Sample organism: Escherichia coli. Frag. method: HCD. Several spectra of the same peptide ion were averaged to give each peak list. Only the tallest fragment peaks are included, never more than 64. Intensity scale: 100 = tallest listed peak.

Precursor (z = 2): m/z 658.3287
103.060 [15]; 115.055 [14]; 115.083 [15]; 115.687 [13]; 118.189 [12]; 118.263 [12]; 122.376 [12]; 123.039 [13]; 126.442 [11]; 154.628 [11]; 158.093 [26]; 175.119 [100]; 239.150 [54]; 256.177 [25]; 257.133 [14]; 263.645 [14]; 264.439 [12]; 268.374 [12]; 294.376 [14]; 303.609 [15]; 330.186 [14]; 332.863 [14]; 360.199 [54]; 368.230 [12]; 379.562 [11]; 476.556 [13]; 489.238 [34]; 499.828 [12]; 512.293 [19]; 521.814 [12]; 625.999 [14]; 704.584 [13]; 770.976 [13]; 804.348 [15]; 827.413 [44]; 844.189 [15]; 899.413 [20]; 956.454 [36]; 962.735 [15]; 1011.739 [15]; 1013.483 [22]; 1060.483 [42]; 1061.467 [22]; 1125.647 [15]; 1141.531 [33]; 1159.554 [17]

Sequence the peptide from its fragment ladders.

The precursor has m/z 658.3287 and charge 2+, which gives a neutral mass of 1314.643 Da.

For the y series, read from the C-terminus and start from water plus a proton (19.018):
y1 175.119: +156.101 = R
y3 360.199: +185.080 = a gap that may be A + N, or G + Q (this step gives no order)
y4 489.238: +129.039 = E
y6 804.348: +315.110 = a gap that may be E + W (this step gives no order)
y8 1060.483: +256.135 = a gap that may be K + Q, or Q + Q (this step gives no order)
From the last y ion up to MH+: 255.17 = a gap that may be R + V (this step gives no order)

b-ion ladder, read starting at the N-terminus, from a single proton (1.007):
b2 256.177: +255.170 = a gap that may be R + V (this step gives no order)
b4 512.293: +256.116 = a gap consistent with Q + Q
b6 827.413: +315.120 = a gap that may be E + W (this step gives no order)
b7 956.454: +129.041 = E
b8 1013.483: +57.029 = G
b9 1141.531: +128.048 = Q
Interval from the last b ion to the full peptide (MH+ less H2O): 156.11 = R

Result: (255.170 Da)(256.116 Da)(315.120 Da)EGQR, incomplete where a mass is shown.

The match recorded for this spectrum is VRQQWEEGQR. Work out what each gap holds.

VR accounts for the 255.170 gap (calc. 255.170).
QQ accounts for the 256.116 gap (calc. 256.117).
WE accounts for the 315.120 gap (calc. 315.122).
Whole peptide: calculated 1314.643 Da, measured 1314.643.

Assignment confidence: almost certain
Annotation:
175.119  y1
239.150  b2-17
360.199  y3
827.413  b6
1060.483  y8
956.454  b7
489.238  y4
1141.531  b9
158.093  y1-17
256.177  b2
1013.483  b8
512.293  b4
804.348  y6